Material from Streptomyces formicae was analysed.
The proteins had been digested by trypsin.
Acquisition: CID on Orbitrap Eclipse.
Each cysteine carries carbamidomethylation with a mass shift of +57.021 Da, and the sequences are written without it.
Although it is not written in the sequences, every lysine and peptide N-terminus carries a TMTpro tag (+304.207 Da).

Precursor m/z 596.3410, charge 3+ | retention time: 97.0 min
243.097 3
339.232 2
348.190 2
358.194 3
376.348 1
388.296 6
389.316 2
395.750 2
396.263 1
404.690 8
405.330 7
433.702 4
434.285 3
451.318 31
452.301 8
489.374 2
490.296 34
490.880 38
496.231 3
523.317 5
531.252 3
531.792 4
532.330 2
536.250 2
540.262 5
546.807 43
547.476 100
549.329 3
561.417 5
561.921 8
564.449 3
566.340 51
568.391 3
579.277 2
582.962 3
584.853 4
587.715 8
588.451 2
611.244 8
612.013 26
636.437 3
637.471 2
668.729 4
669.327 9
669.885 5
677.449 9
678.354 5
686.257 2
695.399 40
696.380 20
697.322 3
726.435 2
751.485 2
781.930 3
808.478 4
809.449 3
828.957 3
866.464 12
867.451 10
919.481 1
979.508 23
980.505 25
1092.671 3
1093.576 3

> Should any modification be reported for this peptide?
Nope.

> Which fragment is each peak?
348.190,y3^2
395.750,y4-H2O^2
434.285,y1-NH3
451.318,y1
549.329,y2-NH3
566.340,y2
678.354,y3-NH3
695.399,y3
808.478,y4
866.464,b5
979.508,b6
980.505,b6+i

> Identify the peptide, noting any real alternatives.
{"ALFDDLLEDK": "98%"}

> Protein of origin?
Putative secreted protein (KY5_2407, A0A291Q7E7), residues 176 to 185.